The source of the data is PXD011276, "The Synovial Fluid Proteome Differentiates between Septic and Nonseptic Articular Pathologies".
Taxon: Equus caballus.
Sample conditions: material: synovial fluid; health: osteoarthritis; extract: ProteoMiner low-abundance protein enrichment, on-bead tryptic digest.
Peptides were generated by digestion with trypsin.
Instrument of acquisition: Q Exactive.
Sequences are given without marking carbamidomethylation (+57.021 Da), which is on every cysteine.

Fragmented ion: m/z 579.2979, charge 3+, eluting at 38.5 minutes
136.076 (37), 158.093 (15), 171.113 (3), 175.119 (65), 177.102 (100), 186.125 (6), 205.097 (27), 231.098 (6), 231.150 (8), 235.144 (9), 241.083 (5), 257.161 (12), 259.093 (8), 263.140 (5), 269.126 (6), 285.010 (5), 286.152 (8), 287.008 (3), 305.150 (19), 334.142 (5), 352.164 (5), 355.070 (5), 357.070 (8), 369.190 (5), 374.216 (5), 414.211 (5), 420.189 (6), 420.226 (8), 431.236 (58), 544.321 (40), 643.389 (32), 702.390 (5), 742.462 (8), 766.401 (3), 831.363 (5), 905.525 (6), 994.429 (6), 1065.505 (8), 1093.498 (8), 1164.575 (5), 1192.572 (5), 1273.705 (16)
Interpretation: GFEEPDRYVVIGAQR
Estimated confidence: very high, 99%
PTMs: none | Formula: C77H118N22O24 | Precursor mass error: +1.7 ppm | Intensity explained: 84% | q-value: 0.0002 | Protein: Transferrin receptor protein 1 (TFRC, Q2V905) | Protein positions: 402-416 | Taxon: Equus caballus | Order not shown by the fragments: G1-F2, P5-R7, A13-Q14
Assignments: y1 at 175.119, y3 at 374.216, y4 at 431.236, y5 at 544.321, y6 at 643.389, y7 at 742.462, y8 at 905.525, y11 at 1273.705, y13++ at 766.401, b2 at 205.097, b3 at 334.142, b7 at 831.363, b8 at 994.429, b9 at 1093.498, b10 at 1192.572, y1-NH3 at 158.093, y2-NH3 at 286.152, y4-NH3 at 414.211, a2 at 177.102, a9 at 1065.505, a10 at 1164.575, internal IG at 171.113, internal EE-CO at 231.098, internal YV-CO at 235.144, internal EE-H2O at 241.083, internal EE at 259.093, internal YV at 263.140, internal PDR at 369.190, immonium Y at 136.076